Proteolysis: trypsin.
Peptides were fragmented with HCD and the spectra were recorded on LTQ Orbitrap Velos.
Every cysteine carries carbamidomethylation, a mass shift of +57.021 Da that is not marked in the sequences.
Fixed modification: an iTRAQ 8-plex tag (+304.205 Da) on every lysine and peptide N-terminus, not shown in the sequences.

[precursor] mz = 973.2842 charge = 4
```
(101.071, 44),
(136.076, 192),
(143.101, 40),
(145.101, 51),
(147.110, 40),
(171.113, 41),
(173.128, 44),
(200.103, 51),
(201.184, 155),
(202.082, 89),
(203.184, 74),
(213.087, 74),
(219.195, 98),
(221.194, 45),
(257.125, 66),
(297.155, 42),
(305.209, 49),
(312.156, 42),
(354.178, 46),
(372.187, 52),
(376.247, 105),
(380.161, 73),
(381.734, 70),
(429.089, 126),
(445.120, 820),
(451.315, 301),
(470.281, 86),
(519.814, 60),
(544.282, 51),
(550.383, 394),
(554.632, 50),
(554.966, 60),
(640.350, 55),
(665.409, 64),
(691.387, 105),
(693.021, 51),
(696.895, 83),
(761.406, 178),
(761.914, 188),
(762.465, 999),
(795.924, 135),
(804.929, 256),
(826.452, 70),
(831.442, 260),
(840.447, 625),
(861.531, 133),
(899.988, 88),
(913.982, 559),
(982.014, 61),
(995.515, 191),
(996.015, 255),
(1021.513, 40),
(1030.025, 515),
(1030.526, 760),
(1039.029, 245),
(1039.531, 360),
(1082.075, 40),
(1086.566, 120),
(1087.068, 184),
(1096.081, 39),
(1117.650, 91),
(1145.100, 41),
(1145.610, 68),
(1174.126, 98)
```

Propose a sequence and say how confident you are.
ASLDRPFTSLESAFYSIVGLNSLGAQVPDVK (99%)

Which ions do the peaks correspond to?
451.32 y1; 550.38 y2; 665.41 y3; 762.47 y4; 381.73 y4^2; 861.53 y5; 1117.65 y8; 376.25 b1; 691.39 b4; 640.35 b9^2; 696.90 b10^2; 761.41 b11^2; 804.93 b12^2; 840.45 b13^2; 913.98 b14^2; 995.52 b15^2; 1039.03 b16^2; 1145.10 b18^2; 795.92 b12-18^2; 831.44 b13-18^2; 1030.03 b16-18^2; 1030.53 b16-17^2; 1086.57 b17-18^2; 1087.07 b17-17^2; 171.11 int GL; 200.10 int AQ; 202.08 int NS; 213.09 int PD; 257.13 int GAQ; 312.16 int VPD; 372.19 int GLNS; 101.07 immonium Q; 136.08 immonium Y; 305.21 intact tag; 761.91 b11^2 13C; 996.02 b15^2 13C; 1039.53 b16^2 13C; 1145.61 b18^2 13C